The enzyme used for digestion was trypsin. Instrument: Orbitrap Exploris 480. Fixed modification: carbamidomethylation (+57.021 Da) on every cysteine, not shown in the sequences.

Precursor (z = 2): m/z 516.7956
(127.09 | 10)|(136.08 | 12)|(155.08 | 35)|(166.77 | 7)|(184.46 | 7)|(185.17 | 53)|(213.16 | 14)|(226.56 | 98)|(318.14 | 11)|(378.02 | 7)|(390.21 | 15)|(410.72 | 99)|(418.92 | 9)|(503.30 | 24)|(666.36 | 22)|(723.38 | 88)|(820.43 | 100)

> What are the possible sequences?
IVPGYIQSR
Match confidence: 99%

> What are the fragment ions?
127.09,internal PG-CO
136.08,immonium Y
155.08,internal PG
185.17,a_2
213.16,b_2
318.14,internal PGY
390.21,y_3
410.72,y_7(2+)
503.30,y_4
666.36,y_5
723.38,y_6
820.43,y_7

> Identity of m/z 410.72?
m/z 410.72 represents y_7(2+), namely the last 7 residues (PGYIQSR), charge 2+.

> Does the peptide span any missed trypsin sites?
None.

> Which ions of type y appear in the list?
y3, y4, y5, y6 and y7.

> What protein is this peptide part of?
Carbohydrate ABC transporter substrate-binding protein, CUT1 family (Ferpe_0815, H9UBN8), residues 368 to 376.